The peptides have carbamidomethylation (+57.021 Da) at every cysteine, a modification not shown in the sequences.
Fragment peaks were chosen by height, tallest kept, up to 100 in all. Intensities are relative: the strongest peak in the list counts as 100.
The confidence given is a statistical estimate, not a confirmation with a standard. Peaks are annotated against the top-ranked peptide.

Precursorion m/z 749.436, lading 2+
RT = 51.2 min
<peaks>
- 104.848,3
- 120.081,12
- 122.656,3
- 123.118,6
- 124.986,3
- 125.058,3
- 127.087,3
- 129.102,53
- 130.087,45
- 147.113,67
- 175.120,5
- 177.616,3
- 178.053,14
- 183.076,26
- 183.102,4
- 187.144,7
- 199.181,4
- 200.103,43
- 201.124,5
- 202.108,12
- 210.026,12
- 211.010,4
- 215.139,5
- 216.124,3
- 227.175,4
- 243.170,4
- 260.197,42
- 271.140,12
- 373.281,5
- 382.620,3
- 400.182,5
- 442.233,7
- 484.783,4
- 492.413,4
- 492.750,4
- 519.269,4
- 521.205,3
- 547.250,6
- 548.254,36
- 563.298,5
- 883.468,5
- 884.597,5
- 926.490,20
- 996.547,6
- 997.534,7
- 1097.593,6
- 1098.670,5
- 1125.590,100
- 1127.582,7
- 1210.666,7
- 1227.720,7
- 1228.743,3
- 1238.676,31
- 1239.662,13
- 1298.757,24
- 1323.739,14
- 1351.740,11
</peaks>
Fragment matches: y1 +K (147.113) | y2 +L (260.197) | y3 +I (373.281) | y7 (884.597) | y10 +EVD (1227.720) | y11 +A (1298.757) | b2 +AQ (200.103) | b3 +A (271.140) | b4 +E (400.182) | b8 (883.468) | b8++ (442.233) | b9 +L (996.547) | b10 +E (1125.590) | b10++ (563.298) | b11 +I (1238.676) | y1-H2O (129.102) | y1-NH3 (130.087) | y2-NH3 (243.170) | b2-NH3 (183.076) | a10 (1097.593) | LL-CO internal (199.181) | LL internal (227.175)
Best match: AQAEVDRLLEILK, probability 0.99
Calculated monoisotopic mass: 1496.8562 Da | Intensity explained: 66% | Bond coverage: 9 of 12 | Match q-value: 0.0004

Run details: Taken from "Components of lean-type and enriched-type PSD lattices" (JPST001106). The study purifies postsynaptic density lattices from rat forebrain synaptic plasma membranes using different octylglucoside detergent concentrations, giving enriched-type and lean-type preparations. Shotgun proteomics of detergent-soluble and insoluble fractions identifies a minimum essential cytoskeleton, tubulin-based, and associated non-essential proteins. Recorded for this sample: organism: Rattus norvegicus. Peptides were produced with trypsin as the protease. Which instrument and fragmentation? Q Exactive and HCD.